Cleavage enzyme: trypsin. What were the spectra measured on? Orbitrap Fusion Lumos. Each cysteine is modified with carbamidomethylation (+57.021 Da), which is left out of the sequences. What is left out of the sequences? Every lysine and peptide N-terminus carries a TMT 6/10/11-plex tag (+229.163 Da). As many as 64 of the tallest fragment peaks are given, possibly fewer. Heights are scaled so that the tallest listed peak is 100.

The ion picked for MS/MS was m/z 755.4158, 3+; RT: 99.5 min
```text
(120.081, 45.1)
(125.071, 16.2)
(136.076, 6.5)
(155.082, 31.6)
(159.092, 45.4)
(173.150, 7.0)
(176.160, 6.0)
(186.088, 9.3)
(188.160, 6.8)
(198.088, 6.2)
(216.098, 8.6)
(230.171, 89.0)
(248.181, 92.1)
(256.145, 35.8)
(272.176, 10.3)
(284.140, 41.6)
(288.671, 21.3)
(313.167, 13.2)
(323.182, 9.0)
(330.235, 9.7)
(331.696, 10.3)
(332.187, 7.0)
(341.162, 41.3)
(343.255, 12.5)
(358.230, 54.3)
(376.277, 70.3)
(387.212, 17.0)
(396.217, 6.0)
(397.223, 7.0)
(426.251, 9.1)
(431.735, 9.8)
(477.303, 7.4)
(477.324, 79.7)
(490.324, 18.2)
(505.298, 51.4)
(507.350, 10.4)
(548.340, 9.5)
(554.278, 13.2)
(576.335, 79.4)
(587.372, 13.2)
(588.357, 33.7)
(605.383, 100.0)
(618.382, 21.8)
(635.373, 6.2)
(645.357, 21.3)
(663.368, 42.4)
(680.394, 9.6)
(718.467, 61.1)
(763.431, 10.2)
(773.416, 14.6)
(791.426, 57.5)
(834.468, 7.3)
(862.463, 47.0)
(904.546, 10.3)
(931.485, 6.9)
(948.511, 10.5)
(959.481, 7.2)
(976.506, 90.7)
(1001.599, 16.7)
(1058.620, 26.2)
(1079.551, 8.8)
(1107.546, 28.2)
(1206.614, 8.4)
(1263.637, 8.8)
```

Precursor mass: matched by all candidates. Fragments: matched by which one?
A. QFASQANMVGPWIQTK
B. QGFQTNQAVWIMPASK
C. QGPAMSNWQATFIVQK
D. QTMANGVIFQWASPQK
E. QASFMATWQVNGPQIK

It's A: QFASQANMVGPWIQTK. Matching b and y ions: 17 for A, 4 for B, 2 for C, 3 for D and 3 for E.

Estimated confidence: almost certain
Annotated peaks:
F immonium: 120.081
GP internal: 155.082
W immonium: 159.092
AN internal: 186.088
SQ-18 internal: 198.088
SQ internal: 216.098
whole tag: 230.171
PW-28 internal: 256.145
PW internal: 284.140
a1: 330.235
GPW internal: 341.162
b1: 358.230
y1: 376.277
PWI internal: 397.223
a2: 477.303
y2: 477.324
b2: 505.298
a3: 548.340
b3: 576.335
y3-18: 587.372
y3-17: 588.357
y3: 605.383
a4: 635.373
b4-18: 645.357
b4: 663.368
y4: 718.467
a5: 763.431
b5-18: 773.416
b5: 791.426
a6: 834.468
b6: 862.463
y5: 904.546
a7: 948.511
b7-17: 959.481
b7: 976.506
y6: 1001.599
y7: 1058.620
a8: 1079.551
b8: 1107.546
b9: 1206.614
b10: 1263.637